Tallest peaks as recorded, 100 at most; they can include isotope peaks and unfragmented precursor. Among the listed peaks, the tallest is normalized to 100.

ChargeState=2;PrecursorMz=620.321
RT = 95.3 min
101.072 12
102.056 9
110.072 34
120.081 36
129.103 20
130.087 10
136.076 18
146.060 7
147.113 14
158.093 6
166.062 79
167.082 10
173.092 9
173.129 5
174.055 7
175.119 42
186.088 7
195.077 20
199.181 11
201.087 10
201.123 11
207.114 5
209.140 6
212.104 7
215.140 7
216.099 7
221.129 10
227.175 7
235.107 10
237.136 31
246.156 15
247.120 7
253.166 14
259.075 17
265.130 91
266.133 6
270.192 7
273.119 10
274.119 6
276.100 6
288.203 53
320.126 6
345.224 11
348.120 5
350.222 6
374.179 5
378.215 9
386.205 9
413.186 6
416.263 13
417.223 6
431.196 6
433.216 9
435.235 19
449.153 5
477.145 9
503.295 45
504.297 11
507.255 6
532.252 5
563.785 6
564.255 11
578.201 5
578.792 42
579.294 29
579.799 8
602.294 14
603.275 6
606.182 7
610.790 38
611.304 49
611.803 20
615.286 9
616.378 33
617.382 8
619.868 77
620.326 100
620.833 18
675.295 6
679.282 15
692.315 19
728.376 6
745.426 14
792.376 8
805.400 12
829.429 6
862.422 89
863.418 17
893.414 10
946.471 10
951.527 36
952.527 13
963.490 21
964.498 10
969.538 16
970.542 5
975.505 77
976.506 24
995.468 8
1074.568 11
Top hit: (fo)-HVIGLQMGSNR
Confidence: fairly high
Elemental formula: C51H86N18O16S
Bond coverage: 8 of 10
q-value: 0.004
Taxon: Homo sapiens
Precursor neutral mass: 1238.627 Da
Assigned peaks: 101.072 [immonium Q], 110.072 [immonium H], 158.093 [y(1)-17], 166.062 [b(1)], 175.119 [y(1)], 237.136 [a(2)], 247.120 [b(2)-18], 265.130 [b(2)], 266.133 [b(2) iso1], 274.119 [y(5)-17^2], 276.100 [internal MGS], 350.222 [a(3)], 378.215 [b(3)], 417.223 [b(4)-18], 433.216 [y(4)], 435.235 [b(4)], 564.255 [y(5)], 675.295 [y(6)-17], 692.315 [y(6)], 805.400 [y(7)], 862.422 [y(8)], 863.418 [y(8) iso1], 975.505 [y(9)], 976.506 [y(9) iso1], 1074.568 [y(10)]

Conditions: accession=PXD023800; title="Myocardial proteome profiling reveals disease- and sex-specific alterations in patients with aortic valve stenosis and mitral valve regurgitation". The biological source of the sample is Homo sapiens. Left ventricular myocardial biopsies from patients with aortic valve stenosis, mitral valve regurgitation and healthy donor hearts were profiled by label-free proteomics to find disease- and sex-specific protein changes. Individual samples were measured on an Orbitrap Fusion, and a pooled reference peptide mix from all groups was measured on a Q Exactive HF-X. Experimental condition: run type: pooled QC; method: Q Exactive HF-X, label-free data-dependent acquisition, unfractionated. Digestion: trypsin. Fragment ions were generated by HCD.